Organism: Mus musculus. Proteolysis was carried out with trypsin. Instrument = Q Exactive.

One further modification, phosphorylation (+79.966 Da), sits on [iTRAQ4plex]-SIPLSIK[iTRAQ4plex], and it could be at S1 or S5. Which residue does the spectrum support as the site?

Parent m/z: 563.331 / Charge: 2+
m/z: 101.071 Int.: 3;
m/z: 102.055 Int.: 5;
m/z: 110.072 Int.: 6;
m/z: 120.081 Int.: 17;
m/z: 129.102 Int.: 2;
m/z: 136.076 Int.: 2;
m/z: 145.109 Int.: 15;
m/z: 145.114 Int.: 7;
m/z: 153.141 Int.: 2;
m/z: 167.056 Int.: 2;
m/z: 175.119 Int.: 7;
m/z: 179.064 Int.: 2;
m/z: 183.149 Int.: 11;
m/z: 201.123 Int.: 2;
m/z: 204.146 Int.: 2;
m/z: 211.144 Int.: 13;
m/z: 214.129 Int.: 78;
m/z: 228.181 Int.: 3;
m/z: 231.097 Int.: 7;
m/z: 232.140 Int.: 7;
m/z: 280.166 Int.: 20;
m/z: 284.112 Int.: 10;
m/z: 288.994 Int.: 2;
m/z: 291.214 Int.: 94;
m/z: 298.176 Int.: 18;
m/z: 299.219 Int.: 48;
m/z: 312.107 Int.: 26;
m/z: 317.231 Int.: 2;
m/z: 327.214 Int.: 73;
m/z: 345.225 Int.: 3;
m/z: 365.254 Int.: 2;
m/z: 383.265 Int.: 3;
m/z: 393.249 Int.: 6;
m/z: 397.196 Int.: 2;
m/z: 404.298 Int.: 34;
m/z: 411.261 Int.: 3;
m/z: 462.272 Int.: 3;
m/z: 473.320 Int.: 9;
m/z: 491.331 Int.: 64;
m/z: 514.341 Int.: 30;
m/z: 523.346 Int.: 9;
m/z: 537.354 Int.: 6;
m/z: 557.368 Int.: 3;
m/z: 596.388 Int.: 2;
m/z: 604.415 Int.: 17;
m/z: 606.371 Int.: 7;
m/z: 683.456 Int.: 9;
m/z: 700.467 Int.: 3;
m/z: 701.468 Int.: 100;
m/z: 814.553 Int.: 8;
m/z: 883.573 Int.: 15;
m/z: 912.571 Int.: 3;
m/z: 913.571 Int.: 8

The site of modification is S1; the peptide is [iTRAQ4plex]-S[Phospho]IPLSIK[iTRAQ4plex]. Judged by b1 at 312.107, y3 at 491.331 and y5 at 701.468, the fit is to S1 and not to S5.

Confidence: very high, 99%
Interpreted peaks: 145.109 tag ion | 183.149 int. IP-CO | 201.123 int. LS | 211.144 int. IP | 280.166 int. PLS-H2O | 284.112 a1 | 291.214 y1 | 298.176 int. PLS | 312.107 b1 | 327.214 b2-H3PO4 | 397.196 a2 | 404.298 y2 | 411.261 int. IPLS | 473.320 y3-H2O | 491.331 y3 | 514.341 precursor-H3PO4^2+ | 537.354 b4-H3PO4 | 604.415 y4 | 683.456 y5-H2O | 701.468 y5 | 814.553 y6